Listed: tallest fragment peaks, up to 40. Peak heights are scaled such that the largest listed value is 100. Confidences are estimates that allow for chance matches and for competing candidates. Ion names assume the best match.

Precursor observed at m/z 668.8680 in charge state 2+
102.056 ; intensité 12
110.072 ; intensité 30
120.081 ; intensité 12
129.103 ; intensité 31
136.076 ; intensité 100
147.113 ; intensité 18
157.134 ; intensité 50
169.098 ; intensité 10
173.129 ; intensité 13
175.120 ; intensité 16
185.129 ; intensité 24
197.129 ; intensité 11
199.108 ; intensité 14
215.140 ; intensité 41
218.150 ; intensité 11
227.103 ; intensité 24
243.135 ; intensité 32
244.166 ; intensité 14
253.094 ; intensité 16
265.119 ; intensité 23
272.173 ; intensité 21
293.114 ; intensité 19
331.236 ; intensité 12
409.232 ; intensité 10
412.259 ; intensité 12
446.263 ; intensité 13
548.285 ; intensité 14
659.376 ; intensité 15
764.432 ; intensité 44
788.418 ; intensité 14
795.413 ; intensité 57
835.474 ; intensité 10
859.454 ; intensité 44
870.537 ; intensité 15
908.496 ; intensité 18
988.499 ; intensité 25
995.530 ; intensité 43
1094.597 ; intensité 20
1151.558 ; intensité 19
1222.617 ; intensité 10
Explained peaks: [(175.12, "y(1) +R"), (272.17, "y(2) +P"), (409.23, "y(3) +H"), (795.41, "y(7)"), (908.50, "y(8) +L"), (995.53, "y(9) +S"), (1094.60, "y(10) +V"), (243.14, "b(2) +EI"), (102.06, "a(1)"), (215.14, "a(2)"), (110.07, "imm. H")]
Assignment: EIVSLGSLEHPR, probability 0.90
PTMs: none
Calculated mass: 1335.7147 Da
Share of listed intensity explained: 32%
Bonds covered: 7 of 11
Source protein: NADH dehydrogenase-like protein (SRIMR7_21370, A0ABY3Z3K9)
Location: 430-441
Species: Streptomyces rimosus
Observed mass: 1335.721 Da

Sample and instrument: The sample is from Streptomyces rimosus subsp. rimosus. Recorded for this sample: material: cells. Protein digestion was performed with trypsin. Acquisition instrument: Q Exactive HF. Fragment peaks have been charge-reduced to 1+ wherever their charge could be determined.